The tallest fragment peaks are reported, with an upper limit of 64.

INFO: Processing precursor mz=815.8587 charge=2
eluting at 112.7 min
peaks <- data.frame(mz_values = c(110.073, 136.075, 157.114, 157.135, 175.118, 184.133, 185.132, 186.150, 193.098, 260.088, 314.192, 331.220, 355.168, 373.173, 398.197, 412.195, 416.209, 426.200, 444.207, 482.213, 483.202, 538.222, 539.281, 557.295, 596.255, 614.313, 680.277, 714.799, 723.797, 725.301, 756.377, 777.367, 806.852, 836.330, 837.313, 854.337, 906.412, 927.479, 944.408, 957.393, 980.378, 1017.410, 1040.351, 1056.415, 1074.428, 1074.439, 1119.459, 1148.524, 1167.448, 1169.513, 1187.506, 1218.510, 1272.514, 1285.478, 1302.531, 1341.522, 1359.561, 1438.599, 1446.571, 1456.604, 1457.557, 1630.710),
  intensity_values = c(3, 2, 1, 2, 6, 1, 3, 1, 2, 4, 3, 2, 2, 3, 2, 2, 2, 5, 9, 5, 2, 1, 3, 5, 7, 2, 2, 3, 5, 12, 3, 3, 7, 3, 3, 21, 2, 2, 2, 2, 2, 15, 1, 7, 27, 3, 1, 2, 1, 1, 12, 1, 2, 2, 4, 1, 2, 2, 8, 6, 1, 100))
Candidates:
1) ALSGDLGYEENC(triox)RR - 0.90
Modifications: trioxidation on C12; Molecular formula: C64H103N21O27S; Matched intensity: 88%; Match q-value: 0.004; Neutral mass: 1629.703 Da; Residues the ladder does not order: A1-L2
Fragment ions: 175.118 is y1; 331.220 is y2; 482.213 is y3; 596.255 is y4; 725.301 is y5; 854.337 is y6; 1017.410 is y7; 1074.428 is y8; 1187.506 is y9; 1302.531 is y10; 1359.561 is y11; 680.277 is y11^2+; 1446.571 is y12; 723.797 is y12^2+; 185.132 is b2; 444.207 is b5; 557.295 is b6; 614.313 is b7; 777.367 is b8; 906.412 is b9; 1456.604 is b13; 314.192 is y2-NH3; 836.330 is y6-H2O; 837.313 is y6-NH3; 1056.415 is y8-H2O; 1169.513 is y9-H2O; 1341.522 is y11-H2O; 714.799 is y12-H2O^2+; 426.200 is b5-H2O; 539.281 is b6-H2O; 1438.599 is b13-H2O; 157.135 is a2; 416.209 is a5; 806.852 is p-H2O^2+; 1630.710 is p; 260.088 is internal SGD; 373.173 is internal LSGD; 136.075 is Imm-Y

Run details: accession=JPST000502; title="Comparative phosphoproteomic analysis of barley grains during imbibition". Experimental condition: organism: Hordeum vulgare; strain: Golden Promise; material: embryo; extract: phosphopeptide enrichment (HAMMOC, titania). Proteins were proteolysed with trypsin. Measured on TripleTOF 5600.